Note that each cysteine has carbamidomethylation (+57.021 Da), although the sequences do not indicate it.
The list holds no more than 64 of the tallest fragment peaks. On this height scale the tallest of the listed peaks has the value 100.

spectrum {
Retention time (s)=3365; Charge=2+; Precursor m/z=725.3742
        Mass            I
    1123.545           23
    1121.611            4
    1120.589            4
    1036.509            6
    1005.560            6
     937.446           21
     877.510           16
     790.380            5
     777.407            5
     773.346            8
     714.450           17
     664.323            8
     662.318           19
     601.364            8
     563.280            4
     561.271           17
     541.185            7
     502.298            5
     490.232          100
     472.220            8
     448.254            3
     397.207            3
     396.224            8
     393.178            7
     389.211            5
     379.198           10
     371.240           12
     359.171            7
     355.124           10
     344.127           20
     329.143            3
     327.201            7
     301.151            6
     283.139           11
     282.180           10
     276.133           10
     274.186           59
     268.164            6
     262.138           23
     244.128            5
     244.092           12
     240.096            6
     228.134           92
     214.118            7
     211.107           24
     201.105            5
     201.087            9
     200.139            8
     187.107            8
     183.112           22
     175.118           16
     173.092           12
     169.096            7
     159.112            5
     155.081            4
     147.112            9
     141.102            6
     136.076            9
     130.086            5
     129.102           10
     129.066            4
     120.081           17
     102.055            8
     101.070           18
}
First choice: LNVSVFQTAPMDK (confident)
Modifications: none
Formula: C64H104N16O20S
Theoretical neutral mass: 1448.7334 Da
Intensity explained: 64%
Bonds covered: 11 of 12
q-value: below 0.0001
From protein: Butyryl-CoA:acetate CoA-transferase (HMPREF9195_00256, A0AA87TFH0)
Location: 117-129
Measured neutral mass: 1448.734 Da
Order taken from the database: L1-N2
What each peak is: 101.07 Q immonium; 120.08 F immonium; 129.10 y1-18; 130.09 y1-17; 141.10 int(AP-28); 147.11 y1; 155.08 int(TA-18); 159.11 int(VS-28); 169.10 int(AP); 173.09 int(TA); 187.11 int(VS); 200.14 a2; 211.11 b2-17; 214.12 int(NV); 228.13 b2; 244.13 y2-18; 262.14 y2; 276.13 int(FQ); 283.14 int(NVS-18); 301.15 int(NVS); 327.20 b3; 344.13 int(PMD); 393.18 y3; 396.22 b4-18; 397.21 b4-17; 472.22 y4-18; 490.23 y4; 561.27 y5; 662.32 y6; 773.35 y7-17; 790.38 y7; 937.45 y8; 1036.51 y9; 1123.55 y10
Apparently also in the isolation window: AEQDQYLVIDVR, charge 2, m/z 724.87; its peaks: 175.12 y1; 201.09 b2; 274.19 y2; 329.14 b3; 389.21 y3; 502.30 y4; 601.36 y5; 714.45 y6; 877.51 y7

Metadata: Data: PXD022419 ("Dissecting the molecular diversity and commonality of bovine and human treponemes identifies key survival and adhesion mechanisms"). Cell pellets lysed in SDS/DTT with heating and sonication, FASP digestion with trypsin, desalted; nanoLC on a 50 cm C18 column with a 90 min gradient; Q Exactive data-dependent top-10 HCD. Sample conditions: material: cell pellet. Peptides were generated by digestion with trypsin. Run on Q Exactive.